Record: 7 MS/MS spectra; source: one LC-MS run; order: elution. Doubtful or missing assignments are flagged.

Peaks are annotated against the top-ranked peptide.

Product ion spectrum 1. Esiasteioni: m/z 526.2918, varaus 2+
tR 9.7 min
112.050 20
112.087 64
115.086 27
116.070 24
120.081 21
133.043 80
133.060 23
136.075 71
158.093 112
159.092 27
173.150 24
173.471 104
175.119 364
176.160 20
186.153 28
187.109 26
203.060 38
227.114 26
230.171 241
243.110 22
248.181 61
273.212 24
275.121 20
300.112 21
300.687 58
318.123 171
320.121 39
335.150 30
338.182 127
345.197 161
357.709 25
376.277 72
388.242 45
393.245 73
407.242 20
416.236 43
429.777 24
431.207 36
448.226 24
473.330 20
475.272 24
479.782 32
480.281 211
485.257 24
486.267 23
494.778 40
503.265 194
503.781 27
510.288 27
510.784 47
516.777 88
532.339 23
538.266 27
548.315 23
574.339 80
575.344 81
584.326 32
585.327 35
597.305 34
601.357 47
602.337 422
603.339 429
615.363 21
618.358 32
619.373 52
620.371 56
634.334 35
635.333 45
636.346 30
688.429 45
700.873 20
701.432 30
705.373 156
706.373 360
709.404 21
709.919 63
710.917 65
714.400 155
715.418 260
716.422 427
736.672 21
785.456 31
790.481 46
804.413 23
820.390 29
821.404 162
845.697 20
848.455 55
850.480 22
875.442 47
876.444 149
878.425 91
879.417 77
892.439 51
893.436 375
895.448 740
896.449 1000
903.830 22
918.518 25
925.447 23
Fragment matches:
y1: 175.119
y2: 335.150
y3: 448.226
y5: 634.334
y6: 705.373
b1: 345.197
b2: 416.236
b3: 503.265
b4: 602.337
b5: 715.418
b6: 875.442
y1-NH3: 158.093
y2-NH3: 318.123
y3-NH3: 431.207
b3-H2O: 485.257
b4-H2O: 584.326
a2: 388.242
a3: 475.272
a4: 574.339
parent-NH3^2: 516.777
R-NH3 immonium: 112.087
C(cam) immonium: 133.043
cleaved tag: 230.171
a4 isotope: 575.344
b4-H2O isotope: 585.327
b4 isotope: 603.339
y5 isotope: 635.333
y6 isotope: 706.373
b5 isotope: 716.422
b6 isotope: 876.444
Assignment: (+229.16)-DASVIC(+57.02)R isolated at M+2
Assignment confidence: high
Matched intensity: 46%
Order taken from the database: none

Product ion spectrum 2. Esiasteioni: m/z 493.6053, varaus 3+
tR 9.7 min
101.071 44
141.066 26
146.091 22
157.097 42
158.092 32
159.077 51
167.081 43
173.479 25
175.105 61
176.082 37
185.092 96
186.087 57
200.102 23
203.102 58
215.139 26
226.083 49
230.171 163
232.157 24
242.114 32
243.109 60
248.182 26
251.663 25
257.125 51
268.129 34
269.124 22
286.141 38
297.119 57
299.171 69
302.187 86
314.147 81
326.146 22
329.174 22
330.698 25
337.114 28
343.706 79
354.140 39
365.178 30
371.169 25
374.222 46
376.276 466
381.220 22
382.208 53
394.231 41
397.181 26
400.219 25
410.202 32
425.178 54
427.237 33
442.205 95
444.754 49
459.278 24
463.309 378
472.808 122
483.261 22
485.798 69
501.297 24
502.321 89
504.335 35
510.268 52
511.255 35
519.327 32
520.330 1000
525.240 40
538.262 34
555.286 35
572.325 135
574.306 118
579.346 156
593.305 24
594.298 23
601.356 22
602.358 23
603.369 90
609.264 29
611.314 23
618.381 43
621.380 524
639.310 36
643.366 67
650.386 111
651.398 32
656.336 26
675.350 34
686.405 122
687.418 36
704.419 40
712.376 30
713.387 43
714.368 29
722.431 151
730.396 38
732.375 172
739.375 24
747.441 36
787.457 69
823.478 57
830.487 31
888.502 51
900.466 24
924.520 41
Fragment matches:
y1: 376.276
y2: 463.309
y2^2: 232.157
y3: 520.330
y4: 621.380
y5: 722.431
y6: 823.478
y7: 924.520
b3: 257.125
b4: 371.169
b5: 442.205
b6: 555.286
b7: 656.336
y3-H2O: 502.321
y3-H2O^2: 251.663
y4-H2O: 603.369
y4-H2O^2: 302.187
y5-H2O: 704.419
b4-NH3: 354.140
b5-NH3: 425.178
b6-NH3: 538.262
b7-NH3: 639.310
b8-H2O: 739.375
a2: 101.071
int(TG-H2O): 141.066
int(NA-CO): 158.092
int(TG): 159.077
int(TT-H2O): 185.092
int(NA): 186.087
int(AQ): 200.102
int(TT): 203.102
int(LT): 215.139
int(QN): 243.109
int(NAL): 299.171
int(AQN): 314.147
int(NALT): 400.219
cleaved tag: 230.171
Assignment: GAQNALTTTTGSK(+229.16)
Assignment confidence: very high
Matched intensity: 59%
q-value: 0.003
Order taken from the database: G1-Q3

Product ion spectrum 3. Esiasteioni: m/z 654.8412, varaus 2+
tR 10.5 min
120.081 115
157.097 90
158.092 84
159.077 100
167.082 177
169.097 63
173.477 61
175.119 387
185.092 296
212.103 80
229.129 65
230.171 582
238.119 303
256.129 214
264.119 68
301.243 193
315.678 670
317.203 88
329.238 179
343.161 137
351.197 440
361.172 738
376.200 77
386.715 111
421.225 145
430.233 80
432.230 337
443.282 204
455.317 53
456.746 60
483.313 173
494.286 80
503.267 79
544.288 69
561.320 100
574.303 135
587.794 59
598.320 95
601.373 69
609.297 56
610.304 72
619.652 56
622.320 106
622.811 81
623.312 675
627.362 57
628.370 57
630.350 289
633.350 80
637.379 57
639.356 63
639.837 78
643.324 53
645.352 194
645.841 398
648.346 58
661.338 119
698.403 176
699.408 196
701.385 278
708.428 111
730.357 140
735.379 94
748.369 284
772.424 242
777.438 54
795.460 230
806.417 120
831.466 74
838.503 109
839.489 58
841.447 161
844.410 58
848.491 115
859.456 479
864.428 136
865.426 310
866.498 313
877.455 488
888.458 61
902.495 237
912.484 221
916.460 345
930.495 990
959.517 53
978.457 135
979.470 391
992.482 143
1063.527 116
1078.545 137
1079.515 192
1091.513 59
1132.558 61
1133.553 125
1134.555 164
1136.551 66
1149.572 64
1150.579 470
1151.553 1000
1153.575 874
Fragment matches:
y1: 175.119
y5: 561.320
y6: 648.346
y7: 735.379
y8: 806.417
y9: 877.455
y10: 992.482
b1: 317.203
b2: 432.230
b3: 503.267
b4: 574.303
b5: 661.338
b6: 748.369
b8: 916.460
b9: 1063.527
b10: 1134.555
y1-NH3: 158.092
y2-NH3: 229.129
y3-NH3: 376.200
y5-NH3: 544.288
b5-H2O: 643.324
b6-H2O: 730.357
parent-H2O^2: 645.841
int(SPA-H2O): 238.119
int(SPA): 256.129
int(ASSP): 343.161
F immonium: 120.081
cleaved tag: 230.171
Assignment: (+229.16)-SDAASSPAFAR
Assignment confidence: very high
Matched intensity: 27%
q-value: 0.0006
Peptide ends: one end was not made by the enzyme
Order taken from the database: P7-A8

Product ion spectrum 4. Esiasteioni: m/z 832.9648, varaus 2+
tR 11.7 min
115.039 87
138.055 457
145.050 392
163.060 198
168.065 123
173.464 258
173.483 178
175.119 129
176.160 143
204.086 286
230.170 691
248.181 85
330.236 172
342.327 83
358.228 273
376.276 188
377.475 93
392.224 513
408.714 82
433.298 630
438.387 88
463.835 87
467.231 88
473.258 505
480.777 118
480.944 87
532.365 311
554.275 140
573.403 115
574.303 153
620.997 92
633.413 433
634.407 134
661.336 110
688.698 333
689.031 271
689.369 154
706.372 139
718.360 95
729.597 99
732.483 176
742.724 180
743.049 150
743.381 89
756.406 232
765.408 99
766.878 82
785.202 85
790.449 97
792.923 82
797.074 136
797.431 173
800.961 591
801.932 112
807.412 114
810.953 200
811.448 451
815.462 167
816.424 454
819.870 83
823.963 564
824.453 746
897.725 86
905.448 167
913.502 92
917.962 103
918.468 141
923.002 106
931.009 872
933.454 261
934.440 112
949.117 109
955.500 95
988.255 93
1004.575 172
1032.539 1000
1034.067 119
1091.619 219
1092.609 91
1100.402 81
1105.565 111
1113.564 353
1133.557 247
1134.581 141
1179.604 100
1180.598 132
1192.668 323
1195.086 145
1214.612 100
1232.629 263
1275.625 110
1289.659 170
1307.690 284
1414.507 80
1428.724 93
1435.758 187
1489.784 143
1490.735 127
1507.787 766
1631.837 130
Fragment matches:
y1: 376.276
y2: 433.298
y3: 532.365
y4: 633.413
y5: 732.483
y8: 1004.575
y9: 1091.619
y10: 1192.668
y11: 1307.690
b1: 358.228
b2: 473.258
b3: 574.303
b4: 661.336
b5: 718.360
b7: 933.454
b9: 1133.557
b10: 1232.629
b11: 1289.659
b10-H2O: 1214.612
a1: 330.236
a7: 905.448
a9: 1105.565
parent-H2O^2: 823.963
parent-NH3^2: 824.453
cleaved tag: 230.170
Assignment: (+229.16)-QDTSGNTVTVGK(+229.16)
Assignment confidence: very high
Matched intensity: 34%
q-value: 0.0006
Peptide ends: one end was not made by the enzyme
Order taken from the database: N6-T7

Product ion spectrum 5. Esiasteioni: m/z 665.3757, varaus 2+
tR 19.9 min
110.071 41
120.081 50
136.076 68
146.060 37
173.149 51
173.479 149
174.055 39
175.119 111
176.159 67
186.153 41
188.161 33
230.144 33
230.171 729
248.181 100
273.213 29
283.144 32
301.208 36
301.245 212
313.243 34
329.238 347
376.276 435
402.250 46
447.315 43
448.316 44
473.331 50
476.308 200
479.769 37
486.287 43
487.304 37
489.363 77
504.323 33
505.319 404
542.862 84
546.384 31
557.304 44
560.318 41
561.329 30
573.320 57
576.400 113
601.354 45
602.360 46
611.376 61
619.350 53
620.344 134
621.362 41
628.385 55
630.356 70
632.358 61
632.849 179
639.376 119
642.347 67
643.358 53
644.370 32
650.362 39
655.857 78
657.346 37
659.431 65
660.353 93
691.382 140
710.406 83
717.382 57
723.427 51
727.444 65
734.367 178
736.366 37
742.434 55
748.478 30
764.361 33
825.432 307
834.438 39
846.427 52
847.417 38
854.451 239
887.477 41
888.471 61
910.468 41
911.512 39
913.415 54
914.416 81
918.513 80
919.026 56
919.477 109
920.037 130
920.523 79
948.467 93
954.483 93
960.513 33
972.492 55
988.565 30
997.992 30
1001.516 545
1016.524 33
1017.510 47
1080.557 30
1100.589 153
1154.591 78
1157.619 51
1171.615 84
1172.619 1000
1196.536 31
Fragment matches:
y1: 376.276
y2: 505.319
y3: 620.344
y4: 691.382
y5: 854.451
y6: 1001.516
b1: 329.238
b2: 476.308
b3: 639.376
b4: 710.406
b5: 825.432
b6: 954.483
y2-H2O: 487.304
b3-H2O: 621.362
a1: 301.245
a2: 448.316
a3: 611.376
F immonium: 120.081
Y immonium: 136.076
cleaved tag: 230.171
Assignment: (+229.16)-VFYADEK(+229.16)
Assignment confidence: very high
Matched intensity: 43%
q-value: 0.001
Peptide ends: one end was not made by the enzyme
Order taken from the database: none

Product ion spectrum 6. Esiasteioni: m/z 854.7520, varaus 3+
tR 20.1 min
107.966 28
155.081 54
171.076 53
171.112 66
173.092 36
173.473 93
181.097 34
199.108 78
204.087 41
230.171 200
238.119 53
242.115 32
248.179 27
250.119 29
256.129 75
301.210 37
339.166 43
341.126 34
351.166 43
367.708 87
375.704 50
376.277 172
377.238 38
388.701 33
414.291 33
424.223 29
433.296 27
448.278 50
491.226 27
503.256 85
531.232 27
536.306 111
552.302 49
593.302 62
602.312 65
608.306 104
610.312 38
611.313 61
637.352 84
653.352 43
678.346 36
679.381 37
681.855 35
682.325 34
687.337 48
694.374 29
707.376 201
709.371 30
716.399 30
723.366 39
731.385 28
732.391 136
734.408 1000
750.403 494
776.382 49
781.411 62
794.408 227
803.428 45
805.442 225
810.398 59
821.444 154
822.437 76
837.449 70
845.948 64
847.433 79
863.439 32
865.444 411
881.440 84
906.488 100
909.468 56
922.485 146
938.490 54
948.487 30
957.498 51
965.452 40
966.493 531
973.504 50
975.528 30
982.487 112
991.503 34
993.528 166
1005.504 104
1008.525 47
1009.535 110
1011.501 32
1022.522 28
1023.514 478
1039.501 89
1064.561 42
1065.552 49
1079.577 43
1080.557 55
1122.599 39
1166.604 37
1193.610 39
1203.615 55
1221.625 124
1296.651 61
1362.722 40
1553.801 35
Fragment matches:
y1: 376.277
y2: 536.306
y3: 637.352
y4: 750.403
y4^2: 375.704
y5: 821.444
y6: 922.485
y7: 1009.535
y8: 1080.557
b1: 377.238
b2: 448.278
b3: 608.306
b4: 707.376
b5: 794.408
b6: 865.444
b7: 966.493
b8: 1023.514
b10: 1221.625
y4-H2O: 732.391
y5-H2O: 803.428
y7-H2O: 991.503
b6-H2O: 847.433
b7-H2O: 948.487
b8-H2O: 1005.504
b10-H2O: 1203.615
a4: 679.381
a6: 837.449
int(GP): 155.081
int(PT-CO): 171.112
int(AT): 173.092
int(PT-H2O): 181.097
int(PT): 199.108
int(TGP-H2O): 238.119
int(TGP): 256.129
cleaved tag: 230.171
Assignment: (+229.16)-FAC(+57.02)VSATGPTC(+57.02)TASTAP(+15.99)TC(+57.02)K(+229.16)
Assignment confidence: moderate

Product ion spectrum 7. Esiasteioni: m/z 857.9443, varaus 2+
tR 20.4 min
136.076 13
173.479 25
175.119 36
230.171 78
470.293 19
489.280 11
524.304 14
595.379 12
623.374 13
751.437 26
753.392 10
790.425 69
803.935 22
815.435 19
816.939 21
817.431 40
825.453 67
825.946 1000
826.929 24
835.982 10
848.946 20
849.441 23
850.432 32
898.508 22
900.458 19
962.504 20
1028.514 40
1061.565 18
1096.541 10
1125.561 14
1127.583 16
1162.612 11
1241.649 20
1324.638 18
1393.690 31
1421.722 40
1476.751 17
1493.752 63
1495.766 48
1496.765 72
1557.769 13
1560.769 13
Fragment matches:
y1: 175.119
y4: 489.280
y6: 753.392
y7: 900.458
y8: 1028.514
y9: 1127.583
y10: 1241.649
b5: 815.435
b6: 962.504
b7: 1125.561
b3-CH4SO: 524.304
b4-CH4SO: 623.374
b5-CH4SO: 751.437
b7-CH4SO: 1061.565
b8-CH4SO: 1162.612
parent-CH4SO^2: 825.946
parent-H2O^2: 848.946
parent-NH3^2: 849.441
Y immonium: 136.076
cleaved tag: 230.171
Assignment: (+229.16)-PM(+15.99)NVQFYTSQVR
Assignment confidence: high
Matched intensity: 67%
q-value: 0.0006
Order taken from the database: P1-M2, S9-V11

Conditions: The sample was sourced from Chlamydomonas reinhardtii. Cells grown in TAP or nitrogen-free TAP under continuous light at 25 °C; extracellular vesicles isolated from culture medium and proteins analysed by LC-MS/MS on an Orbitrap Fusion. Experimental condition: material: extracellular vesicles from culture medium. Protein digestion was performed with trypsin. The mass spectrometer used was Orbitrap Fusion, with HCD as the fragmentation method.